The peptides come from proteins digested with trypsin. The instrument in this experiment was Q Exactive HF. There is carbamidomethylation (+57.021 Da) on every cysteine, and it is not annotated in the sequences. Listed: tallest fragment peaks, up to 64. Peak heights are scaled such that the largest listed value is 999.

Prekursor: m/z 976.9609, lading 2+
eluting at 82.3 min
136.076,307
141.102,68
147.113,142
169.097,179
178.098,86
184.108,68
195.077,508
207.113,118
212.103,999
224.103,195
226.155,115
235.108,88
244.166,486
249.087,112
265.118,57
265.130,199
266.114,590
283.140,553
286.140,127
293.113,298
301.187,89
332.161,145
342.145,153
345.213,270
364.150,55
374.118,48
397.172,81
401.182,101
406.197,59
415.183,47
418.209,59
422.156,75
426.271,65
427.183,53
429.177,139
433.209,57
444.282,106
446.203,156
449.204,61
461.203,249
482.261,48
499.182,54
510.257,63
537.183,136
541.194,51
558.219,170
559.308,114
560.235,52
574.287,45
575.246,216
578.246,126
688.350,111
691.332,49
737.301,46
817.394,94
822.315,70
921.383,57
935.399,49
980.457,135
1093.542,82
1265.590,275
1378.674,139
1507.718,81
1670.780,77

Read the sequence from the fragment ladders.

Precursor record: m/z 976.9609 | charge 2+ | neutral mass 1951.907 Da.

With water plus a proton (19.018) as the starting point, the y ladder from the C-terminus reads:
y1 147.113: +128.095 = K
y2 244.166: +97.053 = P
y3 345.213: +101.047 = T
y4 444.282: +99.069 = V
y5 559.308: +115.026 = D
y6 688.350: +129.042 = E
y7 817.394: +129.044 = E
y8 980.457: +163.063 = Y
y9 1093.542: +113.085 = L/I
y? 1378.674: +285.132 = a gap (could be E + R, or V + W, in either order)
y? 1507.718: +129.044 = E
y? 1670.780: +163.062 = Y
From the final y ion to the whole peptide (MH+): 282.13 = residues left unassigned

In the b series, reading runs from the N-terminus and begins at a proton (1.007):
b2 212.103: +211.096 = a gap (could be N + P, in either order)
b3 283.140: +71.037 = A
b4 446.203: +163.063 = Y
b5 575.246: +129.043 = E

Reading, N- to C-terminus: {211.096}AYE{285.132}LYEEDVTPK (unresolved stretches are given as masses). Leu and Ile weigh the same, so both are written L.

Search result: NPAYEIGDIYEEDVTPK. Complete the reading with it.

The gap of 211.096 is NP, calculated 211.096.
The gap of 285.132 is IGD, calculated 285.132.
Total: 1951.905 Da calculated, 1951.907 Da from the precursor.

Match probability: 99%
Fragment assignments:
imm. Y 136.076
int. PA-CO 141.102
y1 147.113
int. PA 169.097
a2 184.108
b2-NH3 195.077
int. AY-CO 207.113
b2 212.103
y2-H2O 226.155
int. AY 235.108
y2 244.166
int. YE-CO 265.118
b3-H2O 265.130
b3-NH3 266.114
b3 283.140
int. IGD 286.140
int. YE 293.113
int. PAY 332.161
y3 345.213
int. AYE 364.150
int. EED 374.118
int. YEI 406.197
int. EIGD 415.183
a4 418.209
int. YEE 422.156
y4-H2O 426.271
b4-NH3 429.177
y4 444.282
b4 446.203
int. GDIY 449.204
int. PAYE 461.203
int. YEED 537.183
b5-NH3 558.219
y5 559.308
int. PAYEI 574.287
b5 575.246
y6 688.350
y7 817.394
y8 980.457
y9 1093.542
y12 1378.674
y13 1507.718
y14 1670.780